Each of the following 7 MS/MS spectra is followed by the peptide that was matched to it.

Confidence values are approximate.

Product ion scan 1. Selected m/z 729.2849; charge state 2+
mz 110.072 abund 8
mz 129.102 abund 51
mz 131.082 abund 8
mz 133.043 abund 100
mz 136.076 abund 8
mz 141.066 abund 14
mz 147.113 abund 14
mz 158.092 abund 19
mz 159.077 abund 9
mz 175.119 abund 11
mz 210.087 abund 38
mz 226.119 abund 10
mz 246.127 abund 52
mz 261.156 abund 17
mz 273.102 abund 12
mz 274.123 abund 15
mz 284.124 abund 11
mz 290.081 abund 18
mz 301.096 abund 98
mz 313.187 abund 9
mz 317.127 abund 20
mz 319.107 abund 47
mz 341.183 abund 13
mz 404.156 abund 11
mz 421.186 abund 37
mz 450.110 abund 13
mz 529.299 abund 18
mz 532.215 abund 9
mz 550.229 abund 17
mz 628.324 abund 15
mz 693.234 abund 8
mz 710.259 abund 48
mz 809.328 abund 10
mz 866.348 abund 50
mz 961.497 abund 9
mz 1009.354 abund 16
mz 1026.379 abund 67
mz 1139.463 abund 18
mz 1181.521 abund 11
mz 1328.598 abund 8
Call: GTC[+57.0215]IC[+57.0215]GVC[+57.0215]EC[+57.0215]NK
How sure: high
Chemical formula: C54H92N18O21S4 | Matched intensity: 79% | Measured neutral mass: 1456.555 Da
Peak assignments:
129.102 → y1-H2O
131.082 → a2
133.043 → immonium C(cam)
141.066 → b2-H2O
147.113 → y1
159.077 → b2
246.127 → internal C[+57.0215]I-CO
261.156 → y2
274.123 → internal C[+57.0215]I
290.081 → internal C[+57.0215]E
301.096 → b3-H2O
317.127 → internal C[+57.0215]GV
319.107 → b3
404.156 → y3-NH3
421.186 → y3
450.110 → internal C[+57.0215]EC[+57.0215]
532.215 → y4-H2O
550.229 → y4
693.234 → y5-NH3
710.259 → y5
809.328 → y6
866.348 → y7
1009.354 → y8-NH3
1026.379 → y8
1139.463 → y9

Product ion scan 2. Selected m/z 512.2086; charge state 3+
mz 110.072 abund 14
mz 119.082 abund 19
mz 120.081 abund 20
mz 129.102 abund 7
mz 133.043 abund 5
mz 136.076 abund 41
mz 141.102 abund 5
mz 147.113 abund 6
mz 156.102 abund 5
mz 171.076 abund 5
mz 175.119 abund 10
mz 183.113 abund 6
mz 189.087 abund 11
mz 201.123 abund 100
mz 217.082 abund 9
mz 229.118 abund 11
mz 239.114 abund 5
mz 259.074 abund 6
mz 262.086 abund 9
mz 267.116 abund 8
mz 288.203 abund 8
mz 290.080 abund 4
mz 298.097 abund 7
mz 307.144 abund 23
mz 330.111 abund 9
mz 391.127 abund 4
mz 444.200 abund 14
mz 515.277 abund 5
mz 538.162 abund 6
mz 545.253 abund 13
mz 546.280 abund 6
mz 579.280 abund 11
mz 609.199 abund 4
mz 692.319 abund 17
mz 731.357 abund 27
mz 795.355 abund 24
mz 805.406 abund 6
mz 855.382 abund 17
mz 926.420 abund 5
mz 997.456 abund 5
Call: TC[+57.0215]EM[+15.9949]AAYFTHC[+57.0215]K
How sure: high
Chemical formula: C64H95N17O21S3 | Matched intensity: 41% | Measured neutral mass: 1533.604 Da
Peak assignments:
110.072 → immonium H
120.081 → immonium F
129.102 → y1-H2O
133.043 → immonium C(cam)
136.076 → immonium Y
147.113 → y1
262.086 → b2
307.144 → y2
391.127 → b3
444.200 → y3
538.162 → b4
545.253 → y4
609.199 → b5
692.319 → y5
855.382 → y6
926.420 → y7
997.456 → y8

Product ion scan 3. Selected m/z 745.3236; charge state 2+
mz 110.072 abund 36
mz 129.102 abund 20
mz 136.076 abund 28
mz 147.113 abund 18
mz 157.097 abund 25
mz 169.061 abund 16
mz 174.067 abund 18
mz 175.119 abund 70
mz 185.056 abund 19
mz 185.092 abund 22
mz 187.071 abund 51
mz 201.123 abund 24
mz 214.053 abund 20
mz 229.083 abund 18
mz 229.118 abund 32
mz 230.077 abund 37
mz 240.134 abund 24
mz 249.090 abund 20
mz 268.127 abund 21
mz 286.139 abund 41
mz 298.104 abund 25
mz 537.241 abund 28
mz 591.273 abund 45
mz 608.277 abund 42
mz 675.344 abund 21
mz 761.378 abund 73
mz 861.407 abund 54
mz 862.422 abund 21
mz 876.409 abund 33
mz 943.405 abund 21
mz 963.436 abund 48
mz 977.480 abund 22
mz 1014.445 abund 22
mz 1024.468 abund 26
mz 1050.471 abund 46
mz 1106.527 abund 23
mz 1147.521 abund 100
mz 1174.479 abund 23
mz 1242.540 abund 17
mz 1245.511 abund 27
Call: [+42.0106]-ADNPSSDGLSEAER
How sure: high
Chemical formula: C58H92N18O28 | Matched intensity: 37% | Organism: Spodoptera frugiperda | Measured neutral mass: 1488.633 Da
Peak assignments:
175.119 → y1
229.083 → b2
286.139 → internal DGL
591.273 → y5
761.378 → y7
876.409 → y8
963.436 → y9
1050.471 → y10
1147.521 → y11

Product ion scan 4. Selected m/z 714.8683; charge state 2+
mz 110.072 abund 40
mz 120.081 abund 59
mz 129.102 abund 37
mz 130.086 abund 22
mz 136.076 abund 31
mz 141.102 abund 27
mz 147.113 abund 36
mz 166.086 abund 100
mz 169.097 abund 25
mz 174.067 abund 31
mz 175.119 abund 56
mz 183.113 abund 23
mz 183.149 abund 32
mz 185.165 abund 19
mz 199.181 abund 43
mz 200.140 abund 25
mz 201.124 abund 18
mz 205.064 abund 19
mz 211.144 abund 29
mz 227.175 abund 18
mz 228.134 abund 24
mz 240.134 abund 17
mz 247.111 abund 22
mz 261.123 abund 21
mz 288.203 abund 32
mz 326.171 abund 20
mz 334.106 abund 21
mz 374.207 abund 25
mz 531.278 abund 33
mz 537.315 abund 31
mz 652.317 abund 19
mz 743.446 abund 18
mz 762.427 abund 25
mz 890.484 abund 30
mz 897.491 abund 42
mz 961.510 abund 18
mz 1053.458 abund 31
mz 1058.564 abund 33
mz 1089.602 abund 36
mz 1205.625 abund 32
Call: VM[+15.9949]GEVPYIMFVK
How sure: fairly high
Chemical formula: C67H105N13O17S2 | Matched intensity: 24% | Measured neutral mass: 1427.722 Da
Peak assignments:
120.081 → immonium F
129.102 → y1-H2O
130.086 → y1-NH3
136.076 → immonium Y
147.113 → y1
183.113 → b2-CH4SO
240.134 → b3-CH4SO
247.111 → b2
897.491 → y7

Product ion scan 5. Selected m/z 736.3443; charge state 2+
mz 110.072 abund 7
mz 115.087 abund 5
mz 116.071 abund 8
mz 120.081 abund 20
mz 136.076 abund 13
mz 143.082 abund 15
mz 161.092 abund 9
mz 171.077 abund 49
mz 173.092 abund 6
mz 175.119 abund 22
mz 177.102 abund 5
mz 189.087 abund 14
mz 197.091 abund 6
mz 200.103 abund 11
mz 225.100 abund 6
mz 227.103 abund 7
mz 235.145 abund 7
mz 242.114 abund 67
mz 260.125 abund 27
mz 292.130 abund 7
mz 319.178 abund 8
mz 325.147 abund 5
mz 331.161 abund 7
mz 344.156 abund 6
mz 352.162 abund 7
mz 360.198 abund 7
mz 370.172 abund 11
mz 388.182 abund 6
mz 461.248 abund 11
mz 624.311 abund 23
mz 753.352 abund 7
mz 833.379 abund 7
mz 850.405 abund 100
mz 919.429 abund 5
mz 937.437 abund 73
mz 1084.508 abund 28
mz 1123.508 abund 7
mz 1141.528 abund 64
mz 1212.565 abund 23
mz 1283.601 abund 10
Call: STAAGFSPEYTANR
How sure: high
Chemical formula: C63H94N18O23 | Matched intensity: 91% | Organism: Spodoptera frugiperda | Measured neutral mass: 1470.674 Da
Peak assignments:
115.087 → internal AA-CO
120.081 → immonium F
136.076 → immonium Y
143.082 → internal AA
161.092 → a2
171.077 → b2-H2O
173.092 → internal TA
175.119 → y1
189.087 → b2
200.103 → internal AAG
227.103 → internal PE
242.114 → b3-H2O
260.125 → b3
292.130 → internal GFS
331.161 → b4
360.198 → y3
370.172 → b5-H2O
388.182 → b5
461.248 → y4
624.311 → y5
753.352 → y6
833.379 → y7-NH3
850.405 → y7
919.429 → y8-H2O
937.437 → y8
1084.508 → y9
1123.508 → y10-H2O
1141.528 → y10
1212.565 → y11
1283.601 → y12

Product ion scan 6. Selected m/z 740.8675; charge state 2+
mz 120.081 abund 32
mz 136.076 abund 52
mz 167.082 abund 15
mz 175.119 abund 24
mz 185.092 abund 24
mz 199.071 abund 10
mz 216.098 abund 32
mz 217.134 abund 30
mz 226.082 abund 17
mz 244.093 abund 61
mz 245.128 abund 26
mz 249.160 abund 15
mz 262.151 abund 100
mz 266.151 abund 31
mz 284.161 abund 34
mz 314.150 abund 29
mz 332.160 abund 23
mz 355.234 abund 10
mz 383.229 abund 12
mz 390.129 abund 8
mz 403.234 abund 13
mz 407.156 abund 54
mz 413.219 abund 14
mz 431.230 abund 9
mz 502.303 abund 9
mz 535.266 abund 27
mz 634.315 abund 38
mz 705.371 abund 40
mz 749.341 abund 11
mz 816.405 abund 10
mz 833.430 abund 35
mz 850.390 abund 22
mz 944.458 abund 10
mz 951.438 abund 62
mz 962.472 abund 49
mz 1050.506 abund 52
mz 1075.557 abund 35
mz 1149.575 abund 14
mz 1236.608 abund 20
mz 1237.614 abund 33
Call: FPSVVTTDSLGDSR
How sure: high
Chemical formula: C63H101N17O24 | Matched intensity: 56% | Measured neutral mass: 1479.720 Da
Peak assignments:
120.081 → immonium F
167.082 → internal PS-H2O
175.119 → y1
185.092 → internal PS
217.134 → a2
245.128 → b2
262.151 → y2
266.151 → internal PSV-H2O
284.161 → internal PSV
314.150 → b3-H2O
332.160 → b3
383.229 → internal PSVV
403.234 → a4
413.219 → b4-H2O
431.230 → b4
634.315 → y6
749.341 → y7
850.390 → y8
951.438 → y9
1050.506 → y10
1149.575 → y11
1236.608 → y12

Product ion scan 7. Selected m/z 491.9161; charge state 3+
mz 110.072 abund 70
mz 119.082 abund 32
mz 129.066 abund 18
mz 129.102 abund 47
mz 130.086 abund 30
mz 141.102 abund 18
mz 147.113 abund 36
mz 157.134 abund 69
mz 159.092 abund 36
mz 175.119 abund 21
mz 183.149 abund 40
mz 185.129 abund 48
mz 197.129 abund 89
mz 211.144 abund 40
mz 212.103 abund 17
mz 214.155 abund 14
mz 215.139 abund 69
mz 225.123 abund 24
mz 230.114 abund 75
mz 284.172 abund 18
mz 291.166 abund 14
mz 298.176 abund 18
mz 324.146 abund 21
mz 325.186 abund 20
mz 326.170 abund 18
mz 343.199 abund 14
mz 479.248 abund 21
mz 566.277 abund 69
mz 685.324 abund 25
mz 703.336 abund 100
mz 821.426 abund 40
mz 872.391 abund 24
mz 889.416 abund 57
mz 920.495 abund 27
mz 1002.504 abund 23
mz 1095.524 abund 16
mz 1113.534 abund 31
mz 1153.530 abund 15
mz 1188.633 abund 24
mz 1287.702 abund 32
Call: ELTQIWHSSTGSK
How sure: high
Chemical formula: C64H100N18O22 | Matched intensity: 59% | Organism: Spodoptera frugiperda | Measured neutral mass: 1472.726 Da
Peak assignments:
110.072 → immonium H
129.102 → y1-H2O
130.086 → y1-NH3
147.113 → y1
159.092 → immonium W
212.103 → internal TQ-H2O
215.139 → a2
225.123 → b2-H2O
230.114 → internal TQ
291.166 → y3
324.146 → internal WH
325.186 → internal LTQ-H2O
326.170 → b3-H2O
343.199 → internal LTQ
479.248 → y5
566.277 → y6
685.324 → y7-H2O
703.336 → y7
872.391 → y8-NH3
889.416 → y8
1002.504 → y9
1113.534 → y10-NH3

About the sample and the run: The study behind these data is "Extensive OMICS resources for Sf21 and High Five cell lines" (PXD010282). The study covers Spodoptera frugiperda and Trichoplusia ni. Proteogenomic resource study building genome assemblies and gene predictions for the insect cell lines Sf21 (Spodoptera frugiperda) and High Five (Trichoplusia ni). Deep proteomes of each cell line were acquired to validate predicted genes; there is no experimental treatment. The proteins had been digested by trypsin. Processing: isotope clusters collapsed and converted to charge 1; other peaks left as measured.